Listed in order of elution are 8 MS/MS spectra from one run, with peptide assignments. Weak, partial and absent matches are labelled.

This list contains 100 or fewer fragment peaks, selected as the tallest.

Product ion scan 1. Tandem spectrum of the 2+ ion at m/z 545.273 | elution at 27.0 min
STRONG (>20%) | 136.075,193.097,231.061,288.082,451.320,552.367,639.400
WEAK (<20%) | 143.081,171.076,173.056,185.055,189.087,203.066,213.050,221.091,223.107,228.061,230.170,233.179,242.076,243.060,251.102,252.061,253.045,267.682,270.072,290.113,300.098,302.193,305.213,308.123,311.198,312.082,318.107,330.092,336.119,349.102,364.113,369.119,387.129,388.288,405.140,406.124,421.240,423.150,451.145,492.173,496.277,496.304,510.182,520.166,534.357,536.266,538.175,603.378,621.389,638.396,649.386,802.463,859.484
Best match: DDGYSTK(+304.21)
Confidence: 98%
Residues whose order the peaks leave open: none
Marked peaks:
| m/z | ion |
|---|---|
| 451.320 | y1 |
| 552.367 | y2 |
| 639.400 | y3 |
| 802.463 | y4 |
| 859.484 | y5 |
| 231.061 | b2 |
| 288.082 | b3 |
| 451.145 | b4 |
| 538.175 | b5 |
| 534.357 | y2-18 |
| 621.389 | y3-18 |
| 421.240 | y5-18^2+ |
| 213.050 | b2-18 |
| 270.072 | b3-18 |
| 520.166 | b5-18 |
| 203.066 | a2 |
| 423.150 | a4 |
| 510.182 | a5 |
| 536.266 | precursor-18^2+ |
| 171.076 | internal ST-18 |
| 173.056 | internal DG |
| 189.087 | internal ST |
| 193.097 | internal GY-28 |
| 221.091 | internal GY |
| 223.107 | internal YS-28 |
| 251.102 | internal YS |
| 290.113 | internal GYS-18 |
| 308.123 | internal GYS |
| 336.119 | internal DGY |
| 136.075 | imm(Y) |
| 305.213 | cleaved tag |

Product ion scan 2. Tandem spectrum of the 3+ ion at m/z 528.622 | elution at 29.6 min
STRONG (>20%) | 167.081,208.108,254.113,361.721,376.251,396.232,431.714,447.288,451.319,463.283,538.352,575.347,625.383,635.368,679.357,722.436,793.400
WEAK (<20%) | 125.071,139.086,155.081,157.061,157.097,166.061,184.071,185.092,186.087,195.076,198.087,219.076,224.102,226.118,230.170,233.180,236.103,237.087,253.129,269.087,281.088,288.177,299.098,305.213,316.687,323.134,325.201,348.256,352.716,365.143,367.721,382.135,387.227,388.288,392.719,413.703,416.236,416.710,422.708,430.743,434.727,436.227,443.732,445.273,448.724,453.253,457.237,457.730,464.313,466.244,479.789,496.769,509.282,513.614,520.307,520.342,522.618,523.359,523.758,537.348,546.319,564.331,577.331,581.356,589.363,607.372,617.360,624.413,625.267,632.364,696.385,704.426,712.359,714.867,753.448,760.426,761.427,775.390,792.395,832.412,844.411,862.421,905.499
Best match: (+304.21)-ASTDNS(-18.01)PSSK(+304.21)
Confidence: 90%
Residues whose order the peaks leave open: none
Marked peaks:
| m/z | ion |
|---|---|
| 451.319 | y1 |
| 538.352 | y2 |
| 625.383 | y3 |
| 722.436 | y4 |
| 361.721 | y4^2+ |
| 396.232 | y5^2+ |
| 905.499 | y6 |
| 453.253 | y6^2+ |
| 376.251 | b1 |
| 463.283 | b2 |
| 564.331 | b3 |
| 679.357 | b4 |
| 793.400 | b5 |
| 862.421 | b6 |
| 520.342 | y2-18 |
| 607.372 | y3-18 |
| 704.426 | y4-18 |
| 352.716 | y4-18^2+ |
| 387.227 | y5-18^2+ |
| 445.273 | b2-18 |
| 546.319 | b3-18 |
| 775.390 | b5-18 |
| 844.411 | b6-18 |
| 348.256 | a1 |
| 522.618 | precursor-18^3+ |
| 139.086 | internal S(-18.01)P-28 |
| 157.097 | internal PS-28 |
| 166.061 | internal NS(-18.01)-18 |
| 167.081 | internal S(-18.01)P |
| 184.071 | internal NS(-18.01) |
| 185.092 | internal PS |
| 236.103 | internal S(-18.01)PS-18 |
| 254.113 | internal S(-18.01)PS |
| 281.088 | internal DNS(-18.01)-18 |
| 299.098 | internal DNS(-18.01) |
| 305.213 | cleaved tag |

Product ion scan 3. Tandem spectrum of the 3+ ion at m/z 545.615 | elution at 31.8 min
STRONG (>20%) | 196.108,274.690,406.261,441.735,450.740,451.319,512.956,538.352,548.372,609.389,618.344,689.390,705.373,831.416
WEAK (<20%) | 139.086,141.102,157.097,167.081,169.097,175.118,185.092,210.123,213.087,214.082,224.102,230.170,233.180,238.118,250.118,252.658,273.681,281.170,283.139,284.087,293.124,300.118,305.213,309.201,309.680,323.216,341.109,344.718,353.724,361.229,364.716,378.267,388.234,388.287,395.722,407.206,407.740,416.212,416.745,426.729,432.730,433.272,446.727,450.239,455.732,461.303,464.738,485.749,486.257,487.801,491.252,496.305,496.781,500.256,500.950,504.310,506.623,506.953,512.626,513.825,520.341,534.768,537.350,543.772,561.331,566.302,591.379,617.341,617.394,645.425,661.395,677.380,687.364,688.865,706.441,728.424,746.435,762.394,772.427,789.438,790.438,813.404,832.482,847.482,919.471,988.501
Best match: (+304.21)-QAGGATES(+79.97)PK(+304.21) as its M+1 isotope
Confidence: 90%
Residues whose order the peaks leave open: G4-A5
Marked peaks:
| m/z | ion |
|---|---|
| 451.319 | y1 |
| 548.372 | y2 |
| 274.690 | y2^2+ |
| 433.272 | b1 |
| 504.310 | b2 |
| 561.331 | b3 |
| 689.390 | b5 |
| 790.438 | b6 |
| 919.471 | b7 |
| 617.394 | y3-98 |
| 309.201 | y3-98^2+ |
| 746.435 | y4-98 |
| 847.482 | y5-98 |
| 772.427 | b6-18 |
| 988.501 | b8-98 |
| 661.395 | a5 |
| 512.626 | precursor-98^3+ |
| 305.213 | cleaved tag |
| 512.956 | precursor-98^3+ M+1 |

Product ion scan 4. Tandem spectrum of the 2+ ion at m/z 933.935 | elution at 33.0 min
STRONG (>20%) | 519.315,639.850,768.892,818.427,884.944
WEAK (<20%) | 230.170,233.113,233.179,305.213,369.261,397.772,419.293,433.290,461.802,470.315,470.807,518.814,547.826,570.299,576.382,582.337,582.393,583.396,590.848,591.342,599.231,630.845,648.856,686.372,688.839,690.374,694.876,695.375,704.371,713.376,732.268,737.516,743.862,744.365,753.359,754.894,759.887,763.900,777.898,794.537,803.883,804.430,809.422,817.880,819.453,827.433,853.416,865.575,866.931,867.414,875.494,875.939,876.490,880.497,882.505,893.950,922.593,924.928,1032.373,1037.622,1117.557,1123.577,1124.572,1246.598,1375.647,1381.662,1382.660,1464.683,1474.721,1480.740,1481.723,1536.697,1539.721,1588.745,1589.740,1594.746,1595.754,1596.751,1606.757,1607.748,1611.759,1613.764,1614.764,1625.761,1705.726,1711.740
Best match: (+304.21)-K(+304.21)GAGDGS(+79.97)DEEVD
Confidence: 99%
Residues whose order the peaks leave open: S7-D8
Marked peaks:
| m/z | ion |
|---|---|
| 233.113 | y2 |
| 737.516 | b1 |
| 794.537 | b2 |
| 865.575 | b3 |
| 922.593 | b4 |
| 1037.622 | b5 |
| 547.826 | b6^2+ |
| 688.839 | b8^2+ |
| 753.359 | b9^2+ |
| 817.880 | b10^2+ |
| 867.414 | b11^2+ |
| 732.268 | y7-98 |
| 1032.373 | y11-98 |
| 582.337 | b7-98^2+ |
| 639.850 | b8-98^2+ |
| 704.371 | b9-98^2+ |
| 768.892 | b10-98^2+ |
| 818.427 | b11-98^2+ |
| 884.944 | precursor-98^2+ |
| 924.928 | precursor-18^2+ |
| 305.213 | cleaved tag |

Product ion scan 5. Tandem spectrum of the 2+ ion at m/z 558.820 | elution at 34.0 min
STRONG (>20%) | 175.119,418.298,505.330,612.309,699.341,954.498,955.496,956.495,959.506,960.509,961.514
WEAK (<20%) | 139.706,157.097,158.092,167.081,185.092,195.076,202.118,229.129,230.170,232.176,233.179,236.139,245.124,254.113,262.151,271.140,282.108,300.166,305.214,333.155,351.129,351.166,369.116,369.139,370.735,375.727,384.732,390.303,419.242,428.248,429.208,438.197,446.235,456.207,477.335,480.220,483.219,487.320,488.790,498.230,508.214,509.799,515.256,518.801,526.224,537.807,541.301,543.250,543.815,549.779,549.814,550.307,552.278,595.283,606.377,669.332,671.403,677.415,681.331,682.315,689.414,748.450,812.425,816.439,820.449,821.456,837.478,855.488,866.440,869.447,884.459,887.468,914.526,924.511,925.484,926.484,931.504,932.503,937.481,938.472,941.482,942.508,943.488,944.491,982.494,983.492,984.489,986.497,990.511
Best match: (+304.21)-LSPS(-18.01)PSSR
Confidence: 90%
Residues whose order the peaks leave open: P5-S6
Marked peaks:
| m/z | ion |
|---|---|
| 175.119 | y1 |
| 262.151 | y2 |
| 446.235 | y4 |
| 515.256 | y5 |
| 612.309 | y6 |
| 699.341 | y7 |
| 418.298 | b1 |
| 505.330 | b2 |
| 671.403 | b4 |
| 855.488 | b6 |
| 158.092 | y1-17 |
| 245.124 | y2-17 |
| 429.208 | y4-17 |
| 498.230 | y5-17 |
| 595.283 | y6-17 |
| 681.331 | y7-18 |
| 682.315 | y7-17 |
| 487.320 | b2-18 |
| 837.478 | b6-18 |
| 924.511 | b7-18 |
| 390.303 | a1 |
| 477.335 | a2 |
| 549.814 | precursor-18^2+ |
| 550.307 | precursor-17^2+ |
| 254.113 | internal SPS(-18.01) |
| 351.166 | internal SPS(-18.01)P |
| 438.197 | internal PS(-18.01)PSS |
| 305.214 | cleaved tag |

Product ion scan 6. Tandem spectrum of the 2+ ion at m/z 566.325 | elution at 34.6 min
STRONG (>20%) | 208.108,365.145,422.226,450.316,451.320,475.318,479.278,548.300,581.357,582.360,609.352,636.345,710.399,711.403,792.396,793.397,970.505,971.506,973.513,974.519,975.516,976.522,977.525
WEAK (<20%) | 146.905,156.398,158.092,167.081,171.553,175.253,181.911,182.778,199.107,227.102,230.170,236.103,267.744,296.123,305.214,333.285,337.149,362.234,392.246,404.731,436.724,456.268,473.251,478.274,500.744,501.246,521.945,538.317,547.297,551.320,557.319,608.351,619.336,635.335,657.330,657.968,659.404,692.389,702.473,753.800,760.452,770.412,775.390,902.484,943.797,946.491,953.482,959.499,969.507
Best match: (+304.21)-GLPSTAS(-18.01)GR
Confidence: 35%
Marked peaks:
| m/z | ion |
|---|---|
| 657.330 | y7 |
| 770.412 | y8 |
| 362.234 | b1 |
| 475.318 | b2 |
| 659.404 | b4 |
| 760.452 | b5 |
| 158.092 | y1-17 |
| 557.319 | precursor-18^2+ |
| 305.214 | cleaved tag |

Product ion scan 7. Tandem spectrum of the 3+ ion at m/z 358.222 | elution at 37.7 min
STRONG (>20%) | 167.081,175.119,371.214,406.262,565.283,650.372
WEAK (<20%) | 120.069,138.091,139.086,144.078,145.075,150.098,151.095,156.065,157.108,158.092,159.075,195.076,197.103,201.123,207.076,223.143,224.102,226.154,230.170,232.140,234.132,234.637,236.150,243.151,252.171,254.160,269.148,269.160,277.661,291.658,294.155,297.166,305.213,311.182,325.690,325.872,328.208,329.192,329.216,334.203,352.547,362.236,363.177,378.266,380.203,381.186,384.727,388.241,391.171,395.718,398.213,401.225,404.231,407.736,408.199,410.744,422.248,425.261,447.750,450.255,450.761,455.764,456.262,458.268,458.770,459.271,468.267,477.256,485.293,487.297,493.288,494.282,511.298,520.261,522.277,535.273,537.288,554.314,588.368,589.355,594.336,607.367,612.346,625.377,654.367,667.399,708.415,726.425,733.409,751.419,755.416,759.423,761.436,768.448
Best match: (+304.21)-TLS(-18.01)PGRR
Confidence: 90%
Residues whose order the peaks leave open: G5-R6
Marked peaks:
| m/z | ion |
|---|---|
| 175.119 | y1 |
| 388.241 | y3 |
| 485.293 | y4 |
| 243.151 | y4^2+ |
| 554.314 | y5 |
| 277.661 | y5^2+ |
| 667.399 | y6 |
| 334.203 | y6^2+ |
| 406.262 | b1 |
| 588.368 | b3 |
| 157.108 | y1-18 |
| 158.092 | y1-17 |
| 371.214 | y3-17 |
| 468.267 | y4-17 |
| 234.637 | y4-17^2+ |
| 537.288 | y5-17 |
| 269.148 | y5-17^2+ |
| 650.372 | y6-17 |
| 325.690 | y6-17^2+ |
| 378.266 | a1 |
| 352.547 | precursor-17^3+ |
| 224.102 | internal S(-18.01)PG |
| 311.182 | internal PGR |
| 380.203 | internal S(-18.01)PGR |
| 305.213 | cleaved tag |

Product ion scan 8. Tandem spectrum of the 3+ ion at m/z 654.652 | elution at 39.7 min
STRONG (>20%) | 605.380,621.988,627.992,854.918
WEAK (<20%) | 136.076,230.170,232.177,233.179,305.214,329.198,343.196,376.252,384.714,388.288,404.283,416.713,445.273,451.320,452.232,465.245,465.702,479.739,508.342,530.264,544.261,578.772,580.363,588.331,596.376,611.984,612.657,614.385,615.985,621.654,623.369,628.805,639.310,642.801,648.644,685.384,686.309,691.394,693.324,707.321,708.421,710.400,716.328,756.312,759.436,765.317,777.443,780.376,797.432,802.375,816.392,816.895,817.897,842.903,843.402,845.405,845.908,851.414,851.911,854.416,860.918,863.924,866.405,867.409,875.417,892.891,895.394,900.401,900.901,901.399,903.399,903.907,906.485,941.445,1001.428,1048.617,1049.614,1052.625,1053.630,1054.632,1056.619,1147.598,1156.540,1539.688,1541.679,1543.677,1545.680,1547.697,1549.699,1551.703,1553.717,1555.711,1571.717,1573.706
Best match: (+304.21)-C(+57.02)SSYRES(+79.97)QEK(+304.21)
Confidence: 85%
Residues whose order the peaks leave open: none
Marked peaks:
| m/z | ion |
|---|---|
| 451.320 | y1 |
| 580.363 | y2 |
| 708.421 | y3 |
| 875.417 | y4 |
| 465.245 | b1 |
| 639.310 | b3 |
| 802.375 | b4 |
| 479.739 | b5^2+ |
| 544.261 | b6^2+ |
| 756.312 | b9^2+ |
| 691.394 | y3-17 |
| 777.443 | y4-98 |
| 906.485 | y5-98 |
| 941.445 | b5-17 |
| 1156.540 | b7-98 |
| 578.772 | b7-98^2+ |
| 642.801 | b8-98^2+ |
| 707.321 | b9-98^2+ |
| 621.988 | precursor-98^3+ |
| 648.644 | precursor-18^3+ |
| 136.076 | imm(Y) |
| 305.214 | cleaved tag |

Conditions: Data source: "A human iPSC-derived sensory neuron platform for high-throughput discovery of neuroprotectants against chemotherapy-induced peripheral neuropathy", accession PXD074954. Organism: Homo sapiens. The study builds a human iPSC-derived sensory neuron model of paclitaxel-induced axon degeneration and screens kinase inhibitors for neuroprotection, identifying STE20 kinases (MAP4K4, MINK1, TNIK) as targets. This dataset holds the 24 high-pH reversed-phase fractions of one TMTpro 18plex phosphoproteome multiplex, in which the compared conditions are mixed within each run. SDS lysis, reduction/alkylation, methanol/chloroform precipitation, Lys-C/trypsin digestion, Fe-NTA phosphopeptide enrichment, TMTpro 18plex labelling, high-pH reversed-phase fractionation into 24 fractions, LC-MS/MS on Orbitrap Ascend. Sample details: run type: fraction series; extract: Fe-NTA phosphopeptide enrichment; fraction: 4. The proteins were cleaved with trypsin. Precursors were fragmented using HCD; instrument: Orbitrap Ascend.